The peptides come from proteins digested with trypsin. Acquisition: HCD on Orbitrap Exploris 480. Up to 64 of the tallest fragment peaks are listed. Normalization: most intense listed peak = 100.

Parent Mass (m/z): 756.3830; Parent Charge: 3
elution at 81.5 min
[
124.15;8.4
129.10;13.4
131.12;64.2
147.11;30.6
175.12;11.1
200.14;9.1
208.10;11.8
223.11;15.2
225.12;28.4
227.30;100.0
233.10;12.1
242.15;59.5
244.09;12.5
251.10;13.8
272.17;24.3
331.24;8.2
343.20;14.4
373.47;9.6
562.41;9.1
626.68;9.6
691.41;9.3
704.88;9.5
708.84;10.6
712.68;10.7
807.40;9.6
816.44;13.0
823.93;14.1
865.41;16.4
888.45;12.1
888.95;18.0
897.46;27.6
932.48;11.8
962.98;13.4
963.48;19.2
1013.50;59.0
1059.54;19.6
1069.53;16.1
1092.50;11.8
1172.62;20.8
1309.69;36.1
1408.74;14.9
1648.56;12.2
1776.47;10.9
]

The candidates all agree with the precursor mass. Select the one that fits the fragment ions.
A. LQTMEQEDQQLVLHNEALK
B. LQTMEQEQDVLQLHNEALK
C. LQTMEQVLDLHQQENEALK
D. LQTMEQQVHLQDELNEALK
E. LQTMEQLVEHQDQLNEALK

Select D (LQTMEQQVHLQDELNEALK). Tally of matched b and y ions: 7 for A, 7 for B, 7 for C, 13 for D and 7 for E.

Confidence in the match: 99%
Annotation: 242.15: b2, 1013.50: y17++, 1309.69: y11, 147.11: y1, 225.12: b2-NH3, 897.46: y15++, 1172.62: y10, 1059.54: y9, 963.48: y16++ M+1, 888.95: y15-NH3++, 1408.74: y12, 343.20: b3, 823.93: y14-H2O++, 129.10: y1-H2O, 962.98: y16++, 816.44: y7, 244.09: internal QD, 888.45: y15-H2O++, 233.10: internal TM, 704.88: y12++, 331.24: y3